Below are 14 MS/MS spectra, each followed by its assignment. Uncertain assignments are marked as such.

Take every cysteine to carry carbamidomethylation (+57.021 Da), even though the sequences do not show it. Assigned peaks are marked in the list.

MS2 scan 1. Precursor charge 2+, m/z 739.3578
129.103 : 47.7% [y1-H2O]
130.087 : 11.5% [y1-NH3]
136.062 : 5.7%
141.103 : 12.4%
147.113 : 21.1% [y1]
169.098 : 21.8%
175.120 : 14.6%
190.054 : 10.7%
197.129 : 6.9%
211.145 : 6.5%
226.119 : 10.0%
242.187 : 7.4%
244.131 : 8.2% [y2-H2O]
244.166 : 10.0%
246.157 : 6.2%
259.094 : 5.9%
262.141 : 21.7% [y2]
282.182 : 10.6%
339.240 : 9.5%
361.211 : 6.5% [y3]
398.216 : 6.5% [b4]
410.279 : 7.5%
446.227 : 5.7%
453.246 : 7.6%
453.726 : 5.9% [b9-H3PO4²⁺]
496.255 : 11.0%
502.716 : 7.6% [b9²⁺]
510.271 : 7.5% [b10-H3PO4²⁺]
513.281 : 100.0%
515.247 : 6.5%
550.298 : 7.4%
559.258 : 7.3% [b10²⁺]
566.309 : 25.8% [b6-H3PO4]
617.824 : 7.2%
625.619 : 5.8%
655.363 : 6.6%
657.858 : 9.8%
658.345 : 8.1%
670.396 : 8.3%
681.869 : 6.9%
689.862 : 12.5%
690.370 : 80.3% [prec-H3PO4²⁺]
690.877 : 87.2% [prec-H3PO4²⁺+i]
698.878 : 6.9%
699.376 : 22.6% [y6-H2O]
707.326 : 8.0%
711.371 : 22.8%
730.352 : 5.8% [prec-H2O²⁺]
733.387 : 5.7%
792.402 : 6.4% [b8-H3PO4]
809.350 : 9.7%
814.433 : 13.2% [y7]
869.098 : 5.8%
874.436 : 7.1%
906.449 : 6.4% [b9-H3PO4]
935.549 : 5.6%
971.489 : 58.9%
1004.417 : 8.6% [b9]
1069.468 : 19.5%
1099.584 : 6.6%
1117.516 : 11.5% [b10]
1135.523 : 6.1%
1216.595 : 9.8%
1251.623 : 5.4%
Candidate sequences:
#1 PGSRVS[+79.9663]PENLVDK	0.95
Modified residues: phosphorylation on S6; Molecular formula: C59H101N18O24P; Neutral mass: 1476.701 Da

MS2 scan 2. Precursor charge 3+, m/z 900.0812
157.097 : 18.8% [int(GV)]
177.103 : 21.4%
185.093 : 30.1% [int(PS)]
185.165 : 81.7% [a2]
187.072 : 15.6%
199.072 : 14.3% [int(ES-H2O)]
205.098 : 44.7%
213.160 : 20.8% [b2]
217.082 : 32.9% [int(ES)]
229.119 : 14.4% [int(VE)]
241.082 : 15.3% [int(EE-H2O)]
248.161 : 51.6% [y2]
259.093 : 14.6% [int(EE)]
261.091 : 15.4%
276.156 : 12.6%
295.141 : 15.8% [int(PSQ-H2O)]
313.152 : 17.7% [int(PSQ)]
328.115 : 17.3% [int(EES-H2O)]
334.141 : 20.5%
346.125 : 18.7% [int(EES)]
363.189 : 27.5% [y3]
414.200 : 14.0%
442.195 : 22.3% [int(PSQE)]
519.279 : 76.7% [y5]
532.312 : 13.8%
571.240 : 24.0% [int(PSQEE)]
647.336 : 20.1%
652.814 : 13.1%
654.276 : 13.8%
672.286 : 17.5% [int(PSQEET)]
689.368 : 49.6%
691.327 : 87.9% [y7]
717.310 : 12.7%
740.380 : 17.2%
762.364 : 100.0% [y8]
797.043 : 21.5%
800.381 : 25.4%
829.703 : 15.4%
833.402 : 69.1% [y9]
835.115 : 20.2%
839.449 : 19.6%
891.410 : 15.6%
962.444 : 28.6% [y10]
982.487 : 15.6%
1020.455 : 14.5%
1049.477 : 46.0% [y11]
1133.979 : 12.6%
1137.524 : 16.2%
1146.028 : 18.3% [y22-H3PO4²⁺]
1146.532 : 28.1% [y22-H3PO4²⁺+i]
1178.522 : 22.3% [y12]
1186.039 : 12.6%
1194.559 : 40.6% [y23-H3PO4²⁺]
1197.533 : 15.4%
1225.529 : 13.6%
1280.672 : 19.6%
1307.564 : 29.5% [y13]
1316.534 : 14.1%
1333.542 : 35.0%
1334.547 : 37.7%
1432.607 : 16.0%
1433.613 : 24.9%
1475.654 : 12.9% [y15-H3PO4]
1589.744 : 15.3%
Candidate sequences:
#1 LVPSQEETKLS[+79.9663]VEESEAAGDGVDTK	0.75
#2 LVPS[+79.9663]QEETKLSVEESEAAGDGVDTK	0.15
#3 LVPSQEET[+79.9663]KLSVEESEAAGDGVDTK	0.05
Neutral mass: 2697.222 Da

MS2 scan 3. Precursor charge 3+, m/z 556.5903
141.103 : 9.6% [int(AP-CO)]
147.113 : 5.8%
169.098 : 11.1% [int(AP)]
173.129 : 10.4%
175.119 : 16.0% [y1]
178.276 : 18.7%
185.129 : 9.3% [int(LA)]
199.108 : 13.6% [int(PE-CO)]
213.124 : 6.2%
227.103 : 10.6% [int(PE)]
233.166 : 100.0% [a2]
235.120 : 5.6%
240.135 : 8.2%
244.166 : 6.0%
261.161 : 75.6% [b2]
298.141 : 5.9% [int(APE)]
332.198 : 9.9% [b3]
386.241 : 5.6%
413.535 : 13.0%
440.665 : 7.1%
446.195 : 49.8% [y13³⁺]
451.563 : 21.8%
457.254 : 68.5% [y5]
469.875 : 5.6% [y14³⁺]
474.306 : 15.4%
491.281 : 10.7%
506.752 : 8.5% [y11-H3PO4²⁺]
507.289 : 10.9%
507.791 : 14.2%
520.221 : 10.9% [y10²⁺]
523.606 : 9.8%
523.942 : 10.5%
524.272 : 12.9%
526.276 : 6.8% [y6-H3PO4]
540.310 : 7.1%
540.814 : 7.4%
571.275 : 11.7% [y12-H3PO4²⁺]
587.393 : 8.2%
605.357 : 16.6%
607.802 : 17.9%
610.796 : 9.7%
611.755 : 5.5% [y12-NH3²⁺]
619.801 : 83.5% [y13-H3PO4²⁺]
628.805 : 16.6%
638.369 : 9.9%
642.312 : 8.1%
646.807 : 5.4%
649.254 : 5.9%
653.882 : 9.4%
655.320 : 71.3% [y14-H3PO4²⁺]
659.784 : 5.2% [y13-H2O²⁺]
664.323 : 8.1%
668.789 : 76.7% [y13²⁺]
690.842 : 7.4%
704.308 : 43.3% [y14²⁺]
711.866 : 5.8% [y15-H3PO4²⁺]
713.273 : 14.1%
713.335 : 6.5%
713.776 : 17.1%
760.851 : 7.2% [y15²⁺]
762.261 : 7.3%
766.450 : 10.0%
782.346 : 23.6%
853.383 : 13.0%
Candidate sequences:
#1 FLAPEASGRDS[+79.9663]PGGAR	0.95
#2 FLAPEAS[+79.9663]GRDSPGGAR	0.05
Modified residues: phosphorylation on S11; Molecular formula: C67H107N22O26P; Neutral mass: 1666.749 Da

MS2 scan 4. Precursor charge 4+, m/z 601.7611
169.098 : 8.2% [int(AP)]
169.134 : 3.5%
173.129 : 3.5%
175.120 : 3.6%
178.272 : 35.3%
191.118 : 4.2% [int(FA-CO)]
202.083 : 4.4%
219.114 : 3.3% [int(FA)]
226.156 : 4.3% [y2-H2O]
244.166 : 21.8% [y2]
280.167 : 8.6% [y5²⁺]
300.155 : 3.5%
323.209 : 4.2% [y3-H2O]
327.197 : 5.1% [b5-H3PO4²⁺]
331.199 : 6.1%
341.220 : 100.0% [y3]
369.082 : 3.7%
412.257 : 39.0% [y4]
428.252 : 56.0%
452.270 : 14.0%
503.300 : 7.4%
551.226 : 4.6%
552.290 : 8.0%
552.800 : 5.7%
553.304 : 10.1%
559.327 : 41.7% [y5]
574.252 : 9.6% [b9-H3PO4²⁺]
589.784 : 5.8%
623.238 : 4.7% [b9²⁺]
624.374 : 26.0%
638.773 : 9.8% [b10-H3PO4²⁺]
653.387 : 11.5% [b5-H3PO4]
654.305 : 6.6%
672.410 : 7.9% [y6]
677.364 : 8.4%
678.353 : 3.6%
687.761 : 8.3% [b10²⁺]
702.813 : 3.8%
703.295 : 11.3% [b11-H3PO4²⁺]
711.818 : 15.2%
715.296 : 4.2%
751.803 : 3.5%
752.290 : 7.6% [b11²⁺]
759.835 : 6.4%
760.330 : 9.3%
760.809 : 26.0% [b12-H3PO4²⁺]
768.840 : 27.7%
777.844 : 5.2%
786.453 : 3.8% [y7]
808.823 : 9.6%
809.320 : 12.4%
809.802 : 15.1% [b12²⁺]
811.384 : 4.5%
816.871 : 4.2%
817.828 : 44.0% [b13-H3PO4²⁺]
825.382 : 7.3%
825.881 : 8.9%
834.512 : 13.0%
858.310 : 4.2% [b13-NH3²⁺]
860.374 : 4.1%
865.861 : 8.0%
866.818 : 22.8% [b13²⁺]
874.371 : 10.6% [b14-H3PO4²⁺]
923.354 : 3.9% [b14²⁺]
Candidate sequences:
#1 KERRT[+79.9663]PS[+79.9663]DDEEDNLFAPPK	0.99
Modified residues: phosphorylation on T5 and phosphorylation on S7; Molecular formula: C95H152N28O41P2; Neutral mass: 2403.015 Da

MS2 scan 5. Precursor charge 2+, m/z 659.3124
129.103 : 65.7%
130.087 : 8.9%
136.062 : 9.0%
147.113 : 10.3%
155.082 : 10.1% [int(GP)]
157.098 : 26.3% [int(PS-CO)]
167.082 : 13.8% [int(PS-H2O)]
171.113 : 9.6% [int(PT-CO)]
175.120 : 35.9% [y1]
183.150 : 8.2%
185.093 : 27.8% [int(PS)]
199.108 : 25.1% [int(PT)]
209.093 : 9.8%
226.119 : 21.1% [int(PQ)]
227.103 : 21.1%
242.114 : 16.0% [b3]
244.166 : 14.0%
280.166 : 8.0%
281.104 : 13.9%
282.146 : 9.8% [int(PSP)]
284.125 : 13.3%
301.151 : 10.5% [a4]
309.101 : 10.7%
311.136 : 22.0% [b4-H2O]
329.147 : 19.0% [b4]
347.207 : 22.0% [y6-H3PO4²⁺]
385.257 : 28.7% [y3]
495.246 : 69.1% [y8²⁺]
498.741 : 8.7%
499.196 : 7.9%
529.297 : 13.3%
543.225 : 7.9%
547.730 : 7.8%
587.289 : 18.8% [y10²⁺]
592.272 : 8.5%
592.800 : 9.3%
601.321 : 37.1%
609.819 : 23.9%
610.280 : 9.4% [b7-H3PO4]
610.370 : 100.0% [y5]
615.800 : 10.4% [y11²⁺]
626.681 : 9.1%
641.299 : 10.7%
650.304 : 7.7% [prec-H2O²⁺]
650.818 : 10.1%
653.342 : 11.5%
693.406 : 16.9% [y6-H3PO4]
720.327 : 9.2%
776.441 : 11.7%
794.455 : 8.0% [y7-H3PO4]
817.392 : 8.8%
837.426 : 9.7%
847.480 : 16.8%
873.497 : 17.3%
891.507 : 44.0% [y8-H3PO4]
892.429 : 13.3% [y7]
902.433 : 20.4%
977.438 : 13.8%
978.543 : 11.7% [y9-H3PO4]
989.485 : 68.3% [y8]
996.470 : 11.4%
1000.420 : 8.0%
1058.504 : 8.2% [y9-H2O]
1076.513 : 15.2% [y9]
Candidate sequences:
#1 SGPSPTT[+79.9663]PQPLR	0.98
Modified residues: phosphorylation on T7; Molecular formula: C53H89N16O21P; Neutral mass: 1316.610 Da

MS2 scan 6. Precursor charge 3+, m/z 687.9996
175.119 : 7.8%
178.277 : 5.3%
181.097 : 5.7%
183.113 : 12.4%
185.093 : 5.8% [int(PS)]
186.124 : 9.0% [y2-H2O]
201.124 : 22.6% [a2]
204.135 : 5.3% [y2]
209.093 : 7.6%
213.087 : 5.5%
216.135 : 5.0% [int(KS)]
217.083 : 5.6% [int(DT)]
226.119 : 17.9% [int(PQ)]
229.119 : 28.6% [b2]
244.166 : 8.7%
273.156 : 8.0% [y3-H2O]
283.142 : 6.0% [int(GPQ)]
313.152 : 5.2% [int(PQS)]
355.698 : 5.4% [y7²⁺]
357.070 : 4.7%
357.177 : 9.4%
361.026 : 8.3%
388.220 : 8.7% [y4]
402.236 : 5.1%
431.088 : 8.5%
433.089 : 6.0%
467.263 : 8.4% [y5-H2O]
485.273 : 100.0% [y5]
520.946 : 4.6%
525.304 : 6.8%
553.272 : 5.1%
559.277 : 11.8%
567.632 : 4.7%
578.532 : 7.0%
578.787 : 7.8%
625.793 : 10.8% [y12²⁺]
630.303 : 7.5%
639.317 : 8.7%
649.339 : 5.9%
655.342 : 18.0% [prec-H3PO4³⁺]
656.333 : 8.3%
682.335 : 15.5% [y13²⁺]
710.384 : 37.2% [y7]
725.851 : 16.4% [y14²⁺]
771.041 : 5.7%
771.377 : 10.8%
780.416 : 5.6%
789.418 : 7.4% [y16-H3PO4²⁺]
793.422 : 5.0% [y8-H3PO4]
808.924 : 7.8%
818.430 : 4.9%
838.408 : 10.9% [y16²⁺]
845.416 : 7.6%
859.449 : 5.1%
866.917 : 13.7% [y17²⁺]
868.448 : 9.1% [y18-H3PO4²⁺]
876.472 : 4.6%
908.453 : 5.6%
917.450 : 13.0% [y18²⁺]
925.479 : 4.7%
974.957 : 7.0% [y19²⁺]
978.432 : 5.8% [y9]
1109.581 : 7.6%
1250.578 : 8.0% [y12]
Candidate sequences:
#1 LDTGPQSLSGKST[+79.9663]PQPPSGK	0.75
#2 LDTGPQSLSGKS[+79.9663]TPQPPSGK	0.20
Neutral mass: 2060.977 Da

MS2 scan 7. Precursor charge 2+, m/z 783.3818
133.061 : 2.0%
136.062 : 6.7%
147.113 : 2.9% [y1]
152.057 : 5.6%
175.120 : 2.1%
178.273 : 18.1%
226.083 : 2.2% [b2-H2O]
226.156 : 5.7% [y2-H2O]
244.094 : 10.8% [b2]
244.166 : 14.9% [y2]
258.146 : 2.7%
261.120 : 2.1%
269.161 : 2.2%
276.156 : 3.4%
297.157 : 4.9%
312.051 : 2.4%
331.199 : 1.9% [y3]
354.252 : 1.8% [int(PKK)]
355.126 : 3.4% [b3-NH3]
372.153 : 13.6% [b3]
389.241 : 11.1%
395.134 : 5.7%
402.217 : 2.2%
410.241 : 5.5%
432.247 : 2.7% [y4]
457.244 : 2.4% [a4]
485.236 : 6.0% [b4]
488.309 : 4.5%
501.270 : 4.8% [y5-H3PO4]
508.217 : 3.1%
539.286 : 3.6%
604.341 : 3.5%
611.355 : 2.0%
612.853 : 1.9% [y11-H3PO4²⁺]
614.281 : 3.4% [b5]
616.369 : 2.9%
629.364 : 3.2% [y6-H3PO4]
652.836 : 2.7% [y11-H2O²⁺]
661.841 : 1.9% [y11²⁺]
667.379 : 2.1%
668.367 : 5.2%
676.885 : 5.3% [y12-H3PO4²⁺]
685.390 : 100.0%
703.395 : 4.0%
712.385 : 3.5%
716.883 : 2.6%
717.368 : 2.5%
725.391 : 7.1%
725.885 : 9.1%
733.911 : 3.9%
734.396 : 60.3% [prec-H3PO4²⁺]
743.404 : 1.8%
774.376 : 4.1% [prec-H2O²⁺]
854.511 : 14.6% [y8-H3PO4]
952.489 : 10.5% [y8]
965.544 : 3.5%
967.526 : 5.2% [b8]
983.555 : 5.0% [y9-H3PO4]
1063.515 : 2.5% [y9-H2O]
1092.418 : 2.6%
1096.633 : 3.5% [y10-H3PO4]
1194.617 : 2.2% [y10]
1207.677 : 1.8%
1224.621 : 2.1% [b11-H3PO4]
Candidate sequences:
#1 DQQLEPKKS[+79.9663]TSPK	0.90
#2 DQQLEPKKST[+79.9663]SPK	0.05
Modified residues: phosphorylation on S9; Molecular formula: C63H109N18O26P; Neutral mass: 1564.749 Da

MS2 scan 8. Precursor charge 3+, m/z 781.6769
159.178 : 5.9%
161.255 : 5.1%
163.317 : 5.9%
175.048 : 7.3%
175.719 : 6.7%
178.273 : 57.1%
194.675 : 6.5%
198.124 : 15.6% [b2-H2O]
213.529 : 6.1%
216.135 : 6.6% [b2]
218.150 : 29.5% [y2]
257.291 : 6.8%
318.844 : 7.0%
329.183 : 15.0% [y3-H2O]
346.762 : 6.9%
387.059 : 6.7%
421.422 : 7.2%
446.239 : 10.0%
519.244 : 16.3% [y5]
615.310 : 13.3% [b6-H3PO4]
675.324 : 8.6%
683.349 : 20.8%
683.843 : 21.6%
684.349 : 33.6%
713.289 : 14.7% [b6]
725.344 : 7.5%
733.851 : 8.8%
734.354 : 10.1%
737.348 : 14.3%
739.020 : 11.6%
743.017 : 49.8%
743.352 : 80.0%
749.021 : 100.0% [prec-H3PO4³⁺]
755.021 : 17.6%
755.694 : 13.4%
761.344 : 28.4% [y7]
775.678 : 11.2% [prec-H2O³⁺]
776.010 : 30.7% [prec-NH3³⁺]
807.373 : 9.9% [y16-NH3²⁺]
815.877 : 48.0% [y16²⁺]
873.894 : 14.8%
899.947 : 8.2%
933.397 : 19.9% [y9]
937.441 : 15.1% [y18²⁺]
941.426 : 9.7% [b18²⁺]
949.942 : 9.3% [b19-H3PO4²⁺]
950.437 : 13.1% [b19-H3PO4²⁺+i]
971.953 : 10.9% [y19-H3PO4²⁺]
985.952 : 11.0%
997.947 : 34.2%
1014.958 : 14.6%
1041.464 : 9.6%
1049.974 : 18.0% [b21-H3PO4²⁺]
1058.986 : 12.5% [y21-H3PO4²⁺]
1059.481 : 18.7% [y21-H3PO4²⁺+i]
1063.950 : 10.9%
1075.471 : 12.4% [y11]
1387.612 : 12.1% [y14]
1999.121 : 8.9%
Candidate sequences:
#1 KSSS[+79.9663]KDSRPSQAAGDNQGDEAK	0.75
#2 KSS[+79.9663]SKDSRPSQAAGDNQGDEAK	0.15
#3 KS[+79.9663]SSKDSRPSQAAGDNQGDEAK	0.05
Neutral mass: 2342.009 Da

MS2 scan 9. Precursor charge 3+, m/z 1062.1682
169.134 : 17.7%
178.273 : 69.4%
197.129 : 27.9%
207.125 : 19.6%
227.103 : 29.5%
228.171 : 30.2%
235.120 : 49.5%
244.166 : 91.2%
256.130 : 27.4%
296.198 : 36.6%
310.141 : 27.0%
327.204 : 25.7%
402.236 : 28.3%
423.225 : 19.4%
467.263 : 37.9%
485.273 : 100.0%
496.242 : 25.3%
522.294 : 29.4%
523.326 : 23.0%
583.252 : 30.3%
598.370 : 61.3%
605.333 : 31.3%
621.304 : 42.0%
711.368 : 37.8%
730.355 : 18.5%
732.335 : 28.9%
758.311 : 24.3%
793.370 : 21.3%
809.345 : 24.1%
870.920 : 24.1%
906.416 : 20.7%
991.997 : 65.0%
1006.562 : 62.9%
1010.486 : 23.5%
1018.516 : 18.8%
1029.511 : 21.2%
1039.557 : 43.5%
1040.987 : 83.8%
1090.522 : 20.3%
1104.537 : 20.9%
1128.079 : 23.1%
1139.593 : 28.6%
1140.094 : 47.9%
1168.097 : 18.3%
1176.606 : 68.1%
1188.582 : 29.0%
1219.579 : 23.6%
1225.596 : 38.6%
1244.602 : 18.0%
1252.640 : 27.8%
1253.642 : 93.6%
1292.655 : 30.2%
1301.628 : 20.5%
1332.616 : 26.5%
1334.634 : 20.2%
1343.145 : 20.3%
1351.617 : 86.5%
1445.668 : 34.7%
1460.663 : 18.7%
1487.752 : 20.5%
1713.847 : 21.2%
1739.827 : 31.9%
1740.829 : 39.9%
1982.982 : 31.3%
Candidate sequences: no peptide assigned
Neutral mass: 3183.483 Da

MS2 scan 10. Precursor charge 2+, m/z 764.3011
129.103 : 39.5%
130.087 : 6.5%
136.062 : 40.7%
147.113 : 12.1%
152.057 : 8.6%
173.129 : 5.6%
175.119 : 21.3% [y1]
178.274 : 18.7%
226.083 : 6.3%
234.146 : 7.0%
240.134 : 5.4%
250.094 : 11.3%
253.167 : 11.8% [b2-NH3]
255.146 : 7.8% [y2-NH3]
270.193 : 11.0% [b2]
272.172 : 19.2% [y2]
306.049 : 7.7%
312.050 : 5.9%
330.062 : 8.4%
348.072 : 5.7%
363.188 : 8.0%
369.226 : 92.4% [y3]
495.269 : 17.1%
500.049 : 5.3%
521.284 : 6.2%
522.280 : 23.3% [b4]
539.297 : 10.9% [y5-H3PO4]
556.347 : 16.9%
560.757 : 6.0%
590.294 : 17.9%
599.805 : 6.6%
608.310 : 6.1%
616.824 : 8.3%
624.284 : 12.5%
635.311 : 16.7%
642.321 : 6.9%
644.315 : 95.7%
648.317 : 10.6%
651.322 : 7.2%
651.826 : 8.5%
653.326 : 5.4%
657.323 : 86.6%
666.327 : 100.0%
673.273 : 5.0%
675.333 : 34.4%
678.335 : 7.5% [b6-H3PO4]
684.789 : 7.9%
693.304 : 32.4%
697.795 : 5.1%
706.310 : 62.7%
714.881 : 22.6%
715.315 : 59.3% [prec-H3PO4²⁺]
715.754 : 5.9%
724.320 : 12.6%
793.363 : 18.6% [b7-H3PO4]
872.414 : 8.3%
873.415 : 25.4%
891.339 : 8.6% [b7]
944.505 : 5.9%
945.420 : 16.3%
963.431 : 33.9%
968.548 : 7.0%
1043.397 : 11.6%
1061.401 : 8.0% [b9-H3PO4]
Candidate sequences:
#1 IRHDS[+79.9663]SDTS[+79.9663]PPR	0.60
#2 IRHDSS[+79.9663]DTS[+79.9663]PPR	0.30
Neutral mass: 1526.588 Da

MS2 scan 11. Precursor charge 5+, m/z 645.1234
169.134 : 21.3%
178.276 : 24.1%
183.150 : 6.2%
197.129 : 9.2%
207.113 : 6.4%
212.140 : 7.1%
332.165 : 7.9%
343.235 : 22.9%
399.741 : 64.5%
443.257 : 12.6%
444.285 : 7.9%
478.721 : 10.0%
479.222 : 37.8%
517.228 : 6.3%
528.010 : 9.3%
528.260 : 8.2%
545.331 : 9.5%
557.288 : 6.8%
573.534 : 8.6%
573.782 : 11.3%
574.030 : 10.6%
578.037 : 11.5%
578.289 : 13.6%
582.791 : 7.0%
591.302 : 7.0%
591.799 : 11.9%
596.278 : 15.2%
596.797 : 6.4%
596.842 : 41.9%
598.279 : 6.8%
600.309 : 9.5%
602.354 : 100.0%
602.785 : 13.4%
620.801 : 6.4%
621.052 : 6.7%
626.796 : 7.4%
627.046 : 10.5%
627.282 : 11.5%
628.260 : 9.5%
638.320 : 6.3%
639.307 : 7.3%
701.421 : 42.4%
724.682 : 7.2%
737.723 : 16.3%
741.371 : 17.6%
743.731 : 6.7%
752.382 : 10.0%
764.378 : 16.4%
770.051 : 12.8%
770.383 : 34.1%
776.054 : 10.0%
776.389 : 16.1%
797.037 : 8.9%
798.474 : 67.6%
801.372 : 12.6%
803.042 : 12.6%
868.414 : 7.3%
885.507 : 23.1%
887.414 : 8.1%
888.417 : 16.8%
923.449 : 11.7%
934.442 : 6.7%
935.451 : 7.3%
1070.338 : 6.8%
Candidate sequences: no reliable match
Neutral mass: 3220.581 Da

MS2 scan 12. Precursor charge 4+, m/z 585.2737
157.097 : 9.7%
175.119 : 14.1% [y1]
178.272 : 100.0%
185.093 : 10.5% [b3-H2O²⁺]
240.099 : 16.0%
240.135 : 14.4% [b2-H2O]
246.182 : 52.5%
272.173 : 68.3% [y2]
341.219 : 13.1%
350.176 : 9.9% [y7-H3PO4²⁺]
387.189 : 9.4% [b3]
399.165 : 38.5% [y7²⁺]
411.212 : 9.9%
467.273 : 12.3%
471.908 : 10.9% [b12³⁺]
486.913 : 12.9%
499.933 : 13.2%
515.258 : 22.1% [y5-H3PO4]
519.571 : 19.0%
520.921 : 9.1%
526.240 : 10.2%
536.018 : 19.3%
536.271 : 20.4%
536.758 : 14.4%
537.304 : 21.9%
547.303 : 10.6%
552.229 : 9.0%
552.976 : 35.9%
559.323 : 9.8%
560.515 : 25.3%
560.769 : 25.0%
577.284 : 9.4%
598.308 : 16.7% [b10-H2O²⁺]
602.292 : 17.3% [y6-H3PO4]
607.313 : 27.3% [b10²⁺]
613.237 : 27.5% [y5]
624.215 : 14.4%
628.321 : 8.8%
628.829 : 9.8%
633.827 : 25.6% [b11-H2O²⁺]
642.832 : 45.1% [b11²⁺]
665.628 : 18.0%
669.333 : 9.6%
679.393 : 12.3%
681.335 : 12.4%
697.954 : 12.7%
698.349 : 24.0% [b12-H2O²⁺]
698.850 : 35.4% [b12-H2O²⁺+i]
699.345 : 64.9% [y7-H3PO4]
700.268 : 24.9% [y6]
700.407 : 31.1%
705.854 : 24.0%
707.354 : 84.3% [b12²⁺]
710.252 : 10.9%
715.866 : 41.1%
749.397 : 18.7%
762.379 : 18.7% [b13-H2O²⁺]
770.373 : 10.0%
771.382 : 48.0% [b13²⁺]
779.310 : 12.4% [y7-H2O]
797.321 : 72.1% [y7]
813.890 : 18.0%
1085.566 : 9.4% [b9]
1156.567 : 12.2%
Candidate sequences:
#1 EKEKADREVQAEQPSSSS[+79.9663]PR	0.75
#2 EKEKADREVQAEQPSSS[+79.9663]SPR	0.10
#3 EKEKADREVQAEQPSS[+79.9663]SSPR	0.10
Neutral mass: 2337.066 Da

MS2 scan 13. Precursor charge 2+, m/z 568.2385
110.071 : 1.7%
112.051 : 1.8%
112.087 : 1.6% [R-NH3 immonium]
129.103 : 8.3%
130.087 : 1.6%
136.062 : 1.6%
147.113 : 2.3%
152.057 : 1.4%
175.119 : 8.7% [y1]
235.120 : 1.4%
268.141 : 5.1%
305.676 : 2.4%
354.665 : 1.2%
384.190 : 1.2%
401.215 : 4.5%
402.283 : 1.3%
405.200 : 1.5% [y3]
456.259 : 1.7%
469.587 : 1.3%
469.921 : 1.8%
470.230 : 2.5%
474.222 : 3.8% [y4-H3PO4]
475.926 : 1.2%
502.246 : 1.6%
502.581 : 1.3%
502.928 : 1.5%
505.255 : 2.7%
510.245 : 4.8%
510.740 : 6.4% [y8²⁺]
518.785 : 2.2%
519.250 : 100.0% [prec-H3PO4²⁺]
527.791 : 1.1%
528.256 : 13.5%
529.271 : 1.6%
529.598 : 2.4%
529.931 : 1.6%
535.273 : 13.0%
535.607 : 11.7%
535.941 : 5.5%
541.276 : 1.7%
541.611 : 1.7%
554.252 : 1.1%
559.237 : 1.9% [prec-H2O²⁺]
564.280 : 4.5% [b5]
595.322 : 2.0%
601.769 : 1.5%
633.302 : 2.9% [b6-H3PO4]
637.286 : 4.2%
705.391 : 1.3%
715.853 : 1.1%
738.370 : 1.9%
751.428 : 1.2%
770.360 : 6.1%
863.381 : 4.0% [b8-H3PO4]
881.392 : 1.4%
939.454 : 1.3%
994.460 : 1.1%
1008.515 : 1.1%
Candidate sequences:
#1 DYTIAS[+79.9663]ETR	0.65
#2 DYT[+79.9663]IASETR	0.25
Neutral mass: 1134.462 Da

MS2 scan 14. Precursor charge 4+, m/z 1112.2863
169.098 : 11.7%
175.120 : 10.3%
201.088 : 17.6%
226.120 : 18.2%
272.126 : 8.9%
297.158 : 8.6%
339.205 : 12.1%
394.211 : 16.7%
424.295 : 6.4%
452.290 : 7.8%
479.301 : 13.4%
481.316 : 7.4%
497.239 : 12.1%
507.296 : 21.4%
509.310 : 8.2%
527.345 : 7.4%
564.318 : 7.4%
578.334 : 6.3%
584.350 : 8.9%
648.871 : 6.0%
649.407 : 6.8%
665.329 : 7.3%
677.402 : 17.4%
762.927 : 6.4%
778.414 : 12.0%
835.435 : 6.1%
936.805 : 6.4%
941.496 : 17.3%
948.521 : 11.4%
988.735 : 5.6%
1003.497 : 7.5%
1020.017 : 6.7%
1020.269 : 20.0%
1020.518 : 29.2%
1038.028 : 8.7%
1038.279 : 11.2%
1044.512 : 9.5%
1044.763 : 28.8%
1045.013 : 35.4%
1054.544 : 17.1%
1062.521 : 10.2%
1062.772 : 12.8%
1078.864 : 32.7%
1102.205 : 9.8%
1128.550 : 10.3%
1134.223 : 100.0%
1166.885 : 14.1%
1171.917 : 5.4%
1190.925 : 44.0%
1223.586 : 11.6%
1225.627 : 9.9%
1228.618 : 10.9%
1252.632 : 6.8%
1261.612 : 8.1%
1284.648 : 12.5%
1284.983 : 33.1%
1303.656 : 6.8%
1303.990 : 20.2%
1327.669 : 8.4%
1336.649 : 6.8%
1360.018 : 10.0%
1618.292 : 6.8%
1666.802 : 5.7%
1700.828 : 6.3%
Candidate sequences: unassigned
Neutral mass: 4445.116 Da

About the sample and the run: Species listed for the study: Saccharomyces cerevisiae and Homo sapiens. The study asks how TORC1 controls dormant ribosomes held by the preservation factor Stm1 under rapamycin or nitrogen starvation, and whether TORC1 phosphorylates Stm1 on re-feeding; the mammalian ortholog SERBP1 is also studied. These spectra were measured on Orbitrap Fusion Lumos.